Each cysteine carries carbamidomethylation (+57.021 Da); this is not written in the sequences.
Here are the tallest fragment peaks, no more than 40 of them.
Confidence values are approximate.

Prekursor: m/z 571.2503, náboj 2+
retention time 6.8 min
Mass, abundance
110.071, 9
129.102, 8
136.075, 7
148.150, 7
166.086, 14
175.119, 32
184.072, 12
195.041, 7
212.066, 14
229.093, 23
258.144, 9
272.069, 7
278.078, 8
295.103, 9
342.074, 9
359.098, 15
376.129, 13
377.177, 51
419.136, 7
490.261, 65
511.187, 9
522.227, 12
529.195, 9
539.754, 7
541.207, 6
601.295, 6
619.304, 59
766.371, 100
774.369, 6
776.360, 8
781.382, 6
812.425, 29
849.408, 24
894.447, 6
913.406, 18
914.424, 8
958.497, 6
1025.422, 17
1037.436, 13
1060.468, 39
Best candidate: NNM[Oxidation]FEISDR
Conf.: confident, 99%
Lower-ranked matches: none in contention
Molecular formula: C46H72N14O18S | Intensity explained: 59% | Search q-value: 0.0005 | Residues whose order the peaks leave open: S7-D8
Annotation: 175.119 = y1; 212.066 = b2-NH3; 229.093 = b2; 359.098 = b3-NH3; 376.129 = b3; 377.177 = y3; 490.261 = y4; 601.295 = y5-H2O; 619.304 = y5; 766.371 = y6; 849.408 = y7-CH4SO; 913.406 = y7

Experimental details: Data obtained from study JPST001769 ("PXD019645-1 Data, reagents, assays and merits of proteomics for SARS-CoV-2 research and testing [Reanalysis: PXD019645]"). The data also served to build spectral libraries for DIA and PRM assays of SARS-CoV-2 proteins. Cleavage enzyme: trypsin. Source instrument: Orbitrap Fusion Lumos.